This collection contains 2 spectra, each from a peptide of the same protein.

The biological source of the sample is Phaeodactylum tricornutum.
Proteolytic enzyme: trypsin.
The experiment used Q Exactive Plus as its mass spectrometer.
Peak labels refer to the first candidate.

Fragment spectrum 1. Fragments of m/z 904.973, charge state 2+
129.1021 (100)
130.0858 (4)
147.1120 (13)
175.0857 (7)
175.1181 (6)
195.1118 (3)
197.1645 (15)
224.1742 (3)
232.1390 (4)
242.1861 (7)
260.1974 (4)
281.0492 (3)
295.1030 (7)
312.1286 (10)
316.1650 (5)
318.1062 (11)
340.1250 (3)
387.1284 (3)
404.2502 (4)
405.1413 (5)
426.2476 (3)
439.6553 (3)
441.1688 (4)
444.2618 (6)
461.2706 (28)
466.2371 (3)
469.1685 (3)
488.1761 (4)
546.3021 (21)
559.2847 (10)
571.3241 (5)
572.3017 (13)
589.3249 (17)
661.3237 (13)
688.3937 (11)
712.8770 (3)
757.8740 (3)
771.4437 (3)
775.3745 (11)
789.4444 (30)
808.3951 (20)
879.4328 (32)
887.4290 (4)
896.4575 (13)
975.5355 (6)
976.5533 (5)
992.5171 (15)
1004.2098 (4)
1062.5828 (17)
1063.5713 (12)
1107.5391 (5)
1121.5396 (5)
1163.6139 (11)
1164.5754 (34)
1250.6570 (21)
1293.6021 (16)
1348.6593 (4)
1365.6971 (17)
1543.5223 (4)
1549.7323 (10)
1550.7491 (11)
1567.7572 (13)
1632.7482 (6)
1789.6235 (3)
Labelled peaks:
y1: 147.1120
y2: 260.1974
y4: 404.2502
y5: 461.2706
y6: 589.3249
y7: 688.3937
y8: 789.4444
y10: 975.5355
y11: 1062.5828
y12: 1163.6139
y13: 1250.6570
y14: 1365.6971
y15: 1567.7572
b2: 242.1861
b3: 444.2618
b4: 559.2847
b10: 1121.5396
b12: 1348.6593
b15: 1549.7323
b15++: 775.3745
y1-H2O: 129.1021
y1-NH3: 130.0858
y6-H2O: 571.3241
y6-NH3: 572.3017
y8-H2O: 771.4437
y15-NH3: 1550.7491
b2-H2O: 224.1742
b3-H2O: 426.2476
parent-NH3++: 896.4575
internal IW[Oxidation]: 316.1650
internal W[Oxidation]D: 318.1062
internal W[Oxidation]DS-H2O: 387.1284
internal W[Oxidation]DS: 405.1413
Hits:
  KIW[Oxidation]DSTSSVTVQGGSLK 90%

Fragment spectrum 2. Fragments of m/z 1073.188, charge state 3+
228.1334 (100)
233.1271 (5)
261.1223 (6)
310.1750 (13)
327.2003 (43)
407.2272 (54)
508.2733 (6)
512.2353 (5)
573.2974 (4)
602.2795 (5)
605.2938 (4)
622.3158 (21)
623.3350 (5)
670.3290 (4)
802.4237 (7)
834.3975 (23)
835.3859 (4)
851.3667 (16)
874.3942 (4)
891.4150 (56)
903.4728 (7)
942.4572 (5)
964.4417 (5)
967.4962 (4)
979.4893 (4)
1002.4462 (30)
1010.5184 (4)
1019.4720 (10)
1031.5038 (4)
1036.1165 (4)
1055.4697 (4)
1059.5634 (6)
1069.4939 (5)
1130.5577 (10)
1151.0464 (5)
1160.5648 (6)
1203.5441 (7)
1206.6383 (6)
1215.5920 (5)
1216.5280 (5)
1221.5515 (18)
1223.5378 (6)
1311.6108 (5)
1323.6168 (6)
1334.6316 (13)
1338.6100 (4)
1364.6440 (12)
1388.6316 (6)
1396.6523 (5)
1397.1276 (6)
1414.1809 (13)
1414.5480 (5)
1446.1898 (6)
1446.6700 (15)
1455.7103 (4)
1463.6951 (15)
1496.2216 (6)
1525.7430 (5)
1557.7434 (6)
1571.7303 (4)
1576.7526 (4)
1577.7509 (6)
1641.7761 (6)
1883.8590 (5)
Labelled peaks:
y2: 310.1750
y3: 407.2272
y4: 508.2733
y5: 622.3158
y7: 834.3975
y8: 891.4150
y9: 1019.4720
y10: 1221.5515
y11: 1334.6316
y12: 1463.6951
y13: 1576.7526
y20++: 1151.0464
y21++: 1215.5920
y24++: 1396.6523
y25++: 1446.1898
b2: 228.1334
b3: 327.2003
b5: 573.2974
b10: 1130.5577
b13: 1455.7103
b15: 1641.7761
b17++: 942.4572
y5-NH3: 605.2938
y8-NH3: 874.3942
y9-NH3: 1002.4462
y10-H2O: 1203.5441
y10-H2O++: 602.2795
y24-CH4SO++: 1364.6440
y25-CH4SO++: 1414.1809
b6-NH3: 670.3290
internal PY-CO: 233.1271
internal PY: 261.1223
internal PLDAD: 512.2353
y13 isotope: 1577.7509
Hits:
  VQVVM[Oxidation]NTEGRPLDADIELW[Oxidation]QGPDNTPYK 90%

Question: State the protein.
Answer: Uncharacterized protein (PTTT1_LOCUS37588, A0A8J9X4X0).

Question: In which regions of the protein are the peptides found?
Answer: KIWDSTSSVTVQGGSLK (31-47), VQVVMNTEGRPLDADIELWQGPDNTPYK (59-86).

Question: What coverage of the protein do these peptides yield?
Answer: The peptides include 45 of the 262 residues of the protein (17%).